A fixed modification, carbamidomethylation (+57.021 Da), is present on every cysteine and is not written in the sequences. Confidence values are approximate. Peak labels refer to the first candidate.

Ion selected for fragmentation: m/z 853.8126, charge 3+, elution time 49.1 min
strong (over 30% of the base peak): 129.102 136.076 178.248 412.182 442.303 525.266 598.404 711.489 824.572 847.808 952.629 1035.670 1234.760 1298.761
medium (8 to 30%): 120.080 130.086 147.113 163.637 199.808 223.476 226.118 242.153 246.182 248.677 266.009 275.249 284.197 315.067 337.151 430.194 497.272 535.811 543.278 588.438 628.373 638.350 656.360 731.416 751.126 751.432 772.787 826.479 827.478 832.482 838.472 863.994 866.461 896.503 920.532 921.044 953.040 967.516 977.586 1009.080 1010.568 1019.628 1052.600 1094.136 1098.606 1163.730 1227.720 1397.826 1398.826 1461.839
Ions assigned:
129.10,y(1)-H2O
130.09,y(1)-NH3
136.08,immonium Y
147.11,y(1)
246.18,y(2)
284.20,GLL internal
412.18,b(4)-H2O
430.19,b(4)
442.30,y(4)
525.27,b(5)-H2O
543.28,b(5)
598.40,y(5)
638.35,b(6)-H2O
656.36,b(6)
711.49,y(6)
731.42,y(12)++
751.43,b(7)-H2O
824.57,y(7)
832.48,precursor-CH4SO+++
847.81,precursor-H2O+++
866.46,b(8)-H2O
952.63,y(8)
967.52,b(9)-H2O
1009.08,y(17)++
1035.67,y(9)-CH4SO
1094.14,y(19)++
1098.61,b(10)
1163.73,y(10)-CH4SO
1227.72,y(10)
1234.76,y(11)-CH4SO
1298.76,y(11)
1397.83,y(12)-CH4SO
1398.83,y(12)-CH4SO 13C
1461.84,y(12)
Candidate sequences: {"EDKGLLLDTLYAQM[+15.9949]QLLRPVVK": 0.99}
Molecular formula: C115H195N29O34S; Mass error: +0.7 ppm; Backbone bonds with an ion: 14 of 21; Neutral mass: 2558.416 Da

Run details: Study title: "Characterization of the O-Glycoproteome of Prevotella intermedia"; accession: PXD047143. The sample was taken from Prevotella intermedia ATCC 25611 = DSM 20706. Recorded for this sample: strain: ATCC 25611. Cleavage enzyme: trypsin. The data come from Orbitrap Fusion Lumos.